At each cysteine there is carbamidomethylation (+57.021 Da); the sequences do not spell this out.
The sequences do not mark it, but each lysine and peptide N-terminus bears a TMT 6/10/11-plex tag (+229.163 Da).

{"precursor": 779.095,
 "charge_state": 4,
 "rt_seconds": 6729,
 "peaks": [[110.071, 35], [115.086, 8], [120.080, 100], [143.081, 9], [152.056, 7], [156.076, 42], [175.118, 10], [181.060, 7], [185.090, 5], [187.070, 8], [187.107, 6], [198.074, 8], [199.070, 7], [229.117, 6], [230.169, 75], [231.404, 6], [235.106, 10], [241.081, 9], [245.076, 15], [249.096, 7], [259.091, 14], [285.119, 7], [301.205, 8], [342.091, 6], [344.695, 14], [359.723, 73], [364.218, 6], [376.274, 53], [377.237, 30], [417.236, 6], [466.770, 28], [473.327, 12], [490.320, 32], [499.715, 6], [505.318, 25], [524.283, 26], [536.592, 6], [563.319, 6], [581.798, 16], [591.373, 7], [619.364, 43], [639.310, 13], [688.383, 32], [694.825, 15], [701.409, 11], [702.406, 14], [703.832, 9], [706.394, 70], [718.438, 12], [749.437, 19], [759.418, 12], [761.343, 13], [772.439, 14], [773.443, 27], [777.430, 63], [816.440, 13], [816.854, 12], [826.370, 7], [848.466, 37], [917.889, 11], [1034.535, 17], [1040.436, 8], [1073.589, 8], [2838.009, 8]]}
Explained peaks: 376.274: y(1) +K, 505.318: y(2) +E, 718.438: y(4) +GR, 359.723: y(4)^2, 417.236: y(5)^2 +D, 466.770: y(6)^2 +V, 524.283: y(7)^2 +D, 581.798: y(8)^2 +D, 639.310: y(9)^2 +D, 703.832: y(10)^2 +E, 761.343: y(11)^2 +D, 377.237: b(1) +F, 490.320: b(2) +L, 619.364: b(3) +E, 706.394: b(4) +S, 777.430: b(5) +A, 848.466: b(6) +A, 1034.535: b(8) +AD, 701.409: y(4)-NH3, 816.440: y(5)-NH3, 694.825: y(10)-H2O^2, 816.854: y(12)-H2O^2, 917.889: y(14)-H3PO4^2, 688.383: b(4)-H2O, 759.418: b(5)-H2O, 591.373: a(3), 749.437: a(5), 115.086: internal-AA-CO, 143.081: internal-AA, 187.070: internal-AD, 245.076: internal-DE, 120.080: imm F, 230.169: whole tag
Candidate: FLESAAADFS(+79.97)DEDEDDDVDGREK [almost certain, 99%]
Chemical formula: C122[13C]8H196N29[15N]2O55P; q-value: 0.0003; Protein match: Striatin (STRN, O43815); Position in protein: 236-258; Neutral mass: 3112.351 Da

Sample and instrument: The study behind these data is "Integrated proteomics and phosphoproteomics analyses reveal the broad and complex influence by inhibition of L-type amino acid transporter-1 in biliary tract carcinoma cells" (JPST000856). Sample: Homo sapiens. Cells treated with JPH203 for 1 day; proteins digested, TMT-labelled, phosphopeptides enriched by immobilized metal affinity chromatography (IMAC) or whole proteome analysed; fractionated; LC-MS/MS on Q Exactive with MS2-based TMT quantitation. The sample: strain: HuCCT1; material: biliary tract cancer cells; extract: whole proteome. Peptides were generated by digestion with trypsin. Instrument for these spectra: Q Exactive.